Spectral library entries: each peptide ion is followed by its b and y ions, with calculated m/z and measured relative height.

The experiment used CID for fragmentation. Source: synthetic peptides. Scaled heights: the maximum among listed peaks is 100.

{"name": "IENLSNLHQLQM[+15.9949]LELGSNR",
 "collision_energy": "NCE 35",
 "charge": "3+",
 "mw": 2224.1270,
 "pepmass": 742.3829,
 "ions": {"243.134": [6, "b2"], "289.162": [2, "y2"], "357.177": [7, "b3"], "376.194": [7, "y3"], "433.215": [53, "y4"], "468.234": [3, "y8++"], "470.261": [4, "b4"], "525.272": [2, "b9++"], "532.264": [5, "y9++"], "546.299": [51, "y5"], "557.293": [2, "b5"], "581.814": [4, "b10++"], "588.806": [2, "y10++"], "645.844": [12, "b11++"], "652.835": [3, "y11++"], "671.336": [2, "b6"], "675.342": [31, "y6"], "719.361": [34, "b12++"], "721.364": [21, "y12++"], "775.903": [28, "b13++"], "777.906": [8, "y13++"], "784.420": [9, "b7"], "788.426": [14, "y7"], "834.928": [14, "y14++"], "840.425": [69, "b14++"], "878.444": [61, "y15++"], "896.967": [56, "b15++"], "921.479": [3, "b8"], "925.477": [15, "b16++"], "935.461": [27, "y8"], "968.993": [5, "b17++"], "992.007": [100, "y17++"], "1026.015": [2, "b18++"], "1049.537": [3, "b9"], "1056.529": [14, "y18++"], "1063.520": [5, "y9"], "1162.621": [6, "b10"], "1176.604": [1, "y10"], "1290.680": [5, "b11"], "1437.715": [1, "b12"]}}

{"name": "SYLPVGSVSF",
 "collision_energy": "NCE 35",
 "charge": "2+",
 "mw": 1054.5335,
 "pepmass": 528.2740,
 "ions": {"166.086": [39, "y1"], "251.103": [18, "b2"], "253.118": [10, "y2"], "352.187": [6, "y3"], "364.187": [32, "b3"], "439.219": [5, "y4"], "461.239": [5, "b4"], "496.240": [35, "y5"], "560.308": [34, "b5"], "595.309": [7, "y6"], "617.329": [9, "b6"], "692.361": [68, "y7"], "704.361": [8, "b7"], "803.430": [11, "b8"], "805.445": [2, "y8"], "890.462": [100, "b9"]}}

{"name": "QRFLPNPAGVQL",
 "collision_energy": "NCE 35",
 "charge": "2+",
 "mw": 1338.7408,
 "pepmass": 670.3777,
 "ions": {"260.160": [23, "y2"], "285.167": [10, "b2"], "359.229": [4, "y3"], "416.250": [6, "y4"], "427.238": [3, "b7++"], "432.235": [5, "b3"], "462.756": [6, "b8++"], "487.287": [1, "y5"], "491.267": [32, "b9++"], "540.801": [81, "b10++"], "545.319": [73, "b4"], "584.340": [60, "y6"], "604.830": [100, "b11++"], "606.348": [3, "y11++"], "642.372": [5, "b5"], "698.383": [3, "y7"], "756.415": [57, "b6"], "795.436": [72, "y8"], "853.468": [2, "b7"], "908.520": [9, "y9"], "924.505": [33, "b8"], "981.526": [21, "b9"], "1055.588": [6, "y10"], "1080.595": [78, "b10"]}}

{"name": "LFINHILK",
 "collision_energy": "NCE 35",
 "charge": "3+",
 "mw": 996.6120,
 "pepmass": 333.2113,
 "ions": {"147.113": [1, "y1"], "260.197": [2, "y2"], "261.160": [17, "b2"], "313.176": [3, "b5++"], "369.719": [100, "b6++"], "373.281": [1, "y3"], "442.771": [63, "y7++"], "510.340": [1, "y4"], "624.383": [2, "y5"], "625.346": [1, "b5"]}}

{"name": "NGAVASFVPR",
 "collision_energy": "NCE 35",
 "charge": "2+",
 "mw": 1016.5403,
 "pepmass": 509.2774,
 "ions": {"172.072": [5, "b2"], "175.119": [3, "y1"], "243.109": [41, "b3"], "272.172": [25, "y2"], "342.177": [50, "b4"], "371.240": [15, "y3"], "388.227": [1, "y7++"], "413.214": [12, "b5"], "423.745": [4, "y8++"], "452.256": [8, "y9++"], "500.246": [95, "b6"], "518.309": [12, "y4"], "605.341": [29, "y5"], "647.315": [6, "b7"], "676.378": [100, "y6"], "746.383": [19, "b8"], "775.446": [45, "y7"], "843.436": [3, "b9"], "846.483": [2, "y8"], "903.505": [2, "y9"]}}

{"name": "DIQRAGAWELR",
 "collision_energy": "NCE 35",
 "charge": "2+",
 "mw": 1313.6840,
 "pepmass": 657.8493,
 "ions": {"229.118": [2, "b2"], "288.203": [30, "y2"], "357.177": [2, "b3"], "417.246": [3, "y3"], "479.764": [1, "y8++"], "513.278": [6, "b4"], "514.251": [3, "b9++"], "543.794": [4, "y9++"], "584.315": [3, "b5"], "600.336": [100, "y10++"], "603.325": [6, "y4"], "641.337": [2, "b6"], "674.362": [2, "y5"], "712.374": [4, "b7"], "731.383": [14, "y6"], "802.421": [20, "y7"], "898.453": [8, "b8"], "1027.496": [48, "b9"], "1140.580": [12, "b10"]}}

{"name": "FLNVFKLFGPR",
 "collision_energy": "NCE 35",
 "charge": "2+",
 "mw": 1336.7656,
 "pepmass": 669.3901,
 "ions": {"261.160": [14, "b2"], "329.193": [6, "y3"], "375.203": [11, "b3"], "474.271": [3, "b4"], "476.262": [8, "y4"], "482.292": [2, "y8++"], "505.297": [2, "b8++"], "533.808": [6, "b9++"], "539.314": [33, "y9++"], "582.334": [5, "b10++"], "589.346": [22, "y5"], "595.856": [100, "y10++"], "621.340": [8, "b5"], "717.441": [14, "y6"], "749.434": [3, "b6"], "862.519": [2, "b7"], "864.509": [30, "y7"], "963.577": [8, "y8"], "1009.587": [5, "b8"], "1077.620": [57, "y9"], "1190.704": [36, "y10"]}}

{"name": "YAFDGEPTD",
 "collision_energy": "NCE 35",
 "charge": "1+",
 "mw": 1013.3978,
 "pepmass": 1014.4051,
 "ions": {"332.145": [16, "y3"], "382.176": [2, "b3"], "461.188": [3, "y4"], "497.203": [8, "b4"], "518.209": [10, "y5"], "554.225": [4, "b5"], "633.236": [3, "y6"], "683.267": [100, "b6"], "780.320": [24, "b7"], "851.342": [3, "y8"], "881.368": [34, "b8"]}}

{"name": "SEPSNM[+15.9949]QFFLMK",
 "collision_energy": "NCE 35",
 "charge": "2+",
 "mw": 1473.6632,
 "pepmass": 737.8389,
 "ions": {"629.802": [100, "y10++"], "1258.596": [2, "y10"]}}

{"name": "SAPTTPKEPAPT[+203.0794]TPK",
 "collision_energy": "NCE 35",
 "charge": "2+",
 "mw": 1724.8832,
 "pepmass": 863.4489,
 "ions": {"244.166": [1, "y2"], "345.213": [2, "y3"], "458.225": [5, "b5"], "634.840": [4, "y10++"], "683.372": [100, "b7"], "685.364": [2, "y11++"], "746.393": [7, "y5"], "784.414": [49, "y13++"], "812.415": [19, "b8"], "819.933": [2, "y14++"], "909.468": [1, "b9"], "914.483": [11, "y7"], "980.505": [14, "b10"], "1043.526": [4, "y8"], "1268.673": [29, "y10"], "1369.721": [1, "y11"], "1482.732": [7, "b13"]}}